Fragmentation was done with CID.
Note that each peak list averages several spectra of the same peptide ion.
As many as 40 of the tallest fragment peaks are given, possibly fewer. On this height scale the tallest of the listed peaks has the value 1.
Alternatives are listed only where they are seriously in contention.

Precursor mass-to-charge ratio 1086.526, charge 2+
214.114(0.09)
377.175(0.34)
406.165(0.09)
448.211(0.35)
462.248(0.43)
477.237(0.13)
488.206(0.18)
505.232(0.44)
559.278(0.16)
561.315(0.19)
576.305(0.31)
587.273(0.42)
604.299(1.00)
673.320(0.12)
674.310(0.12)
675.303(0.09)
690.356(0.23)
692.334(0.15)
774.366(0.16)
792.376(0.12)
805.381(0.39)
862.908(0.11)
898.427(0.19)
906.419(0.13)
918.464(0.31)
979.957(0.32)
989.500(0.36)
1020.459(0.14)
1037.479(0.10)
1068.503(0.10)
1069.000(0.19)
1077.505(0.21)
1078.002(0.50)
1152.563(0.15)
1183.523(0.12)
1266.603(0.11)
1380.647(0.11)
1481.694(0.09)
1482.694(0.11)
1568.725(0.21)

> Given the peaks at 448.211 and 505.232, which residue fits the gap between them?
The gap equals 57.021 and corresponds to glycine (G), which has a residue mass of 57.021.

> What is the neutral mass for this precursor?
2171.037 Da, obtained as 2 × (m/z − 1.00728).

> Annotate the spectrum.
462.248 y4, 561.315 y5 +V, 690.356 y6 +E, 805.381 y7 +D, 918.464 y8 +L, 989.500 y9 +A, 1152.563 y10 +Y, 1266.603 y11 +N, 1380.647 y12 +N, 1481.694 y13 +T, 1568.725 y14 +S, 862.908 y16(2+) +GV, 898.427 y17(2+) +A, 979.957 y18(2+) +Y, 214.114 b2 +VN, 377.175 b3 +Y, 448.211 b4 +A, 505.232 b5 +G, 604.299 b6 +V, 792.376 b8 +ST, 906.419 b9 +N, 1020.459 b10 +N, 1183.523 b11 +Y, 488.206 b5-NH3, 587.273 b6-NH3, 673.320 b7-H2O, 674.310 b7-NH3, 774.366 b8-H2O, 477.237 a5, 576.305 a6, 1077.505 prec-H2O(2+), 1078.002 prec-NH3(2+), 406.165 internal NYAG, 675.303 b7-NH3 isotope, 1482.694 y13 isotope

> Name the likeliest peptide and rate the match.
VNYAGVSTNNYALDEVSEVK
Est. probability: 0.99

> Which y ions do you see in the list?
y4, y5, y6, y7, y8, y9, y10, y11, y12, y13, y14, y16, y17 and y18.